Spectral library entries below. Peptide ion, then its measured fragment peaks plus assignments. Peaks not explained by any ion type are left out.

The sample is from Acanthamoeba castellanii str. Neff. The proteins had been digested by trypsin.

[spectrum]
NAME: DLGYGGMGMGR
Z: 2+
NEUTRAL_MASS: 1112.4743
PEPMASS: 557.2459
M/Z	height [%]	Annotation
136.076	14	Imm-Y
175.119	3	y1
193.098	12	int(GY-CO)
201.124	75	a2
215.114	1	y2-NH3
221.092	4	int(GY)
229.119	18	b2
232.141	2	y2
278.113	2	int(GYG)
286.140	16	b3
403.173	2	y4-NH3
420.203	10	y4
551.244	4	y5
608.265	13	y6
648.263	3	y7-NH3
665.286	72	y7
828.350	20	y8
868.347	3	y9-NH3
885.371	100	y9
ID confidence: 0.99

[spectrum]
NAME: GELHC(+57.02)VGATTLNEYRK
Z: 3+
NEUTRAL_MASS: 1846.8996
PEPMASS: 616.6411
M/Z	height [%]	Annotation
110.072	32	Imm-H
129.102	41	y1-H2O
130.086	13	y1-NH3
136.076	14	Imm-Y
147.113	15	y1
159.076	9	a2
187.070	9	b2
409.215	7	a4
437.208	8	b4
466.278	21	y3
510.246	8	int(LHC(+57.02)V)
577.302	8	y4-H2O
595.318	17	y4
692.334	18	y5-NH3
696.306	16	b6
706.341	13	y12++
709.363	100	y5
753.341	17	b7
774.865	13	y13++
805.403	10	y6-NH3
822.445	60	y6
824.365	26	b8
907.398	17	b9-H2O
923.490	20	y7
925.405	10	b9
1008.435	29	b10-H2O
1024.517	16	y8
1026.453	12	b10
1847.899	41	precursor
ID confidence: 0.99

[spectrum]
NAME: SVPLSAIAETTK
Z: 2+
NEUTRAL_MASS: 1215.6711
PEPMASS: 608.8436
M/Z	height [%]	Annotation
102.056	4	Imm-E
129.103	20	y1-H2O
130.086	5	y1-NH3
147.113	10	y1
159.113	24	a2
187.108	6	b2
298.176	6	int(PLS)
349.210	6	y3
369.214	5	int(PLSA)
478.253	5	y4
549.286	13	y5
662.374	10	y6
733.407	12	y7
802.425	5	y8-H2O
820.442	100	y8
933.527	31	y9
1012.567	15	y10-H2O
1030.580	95	y10
ID confidence: 0.99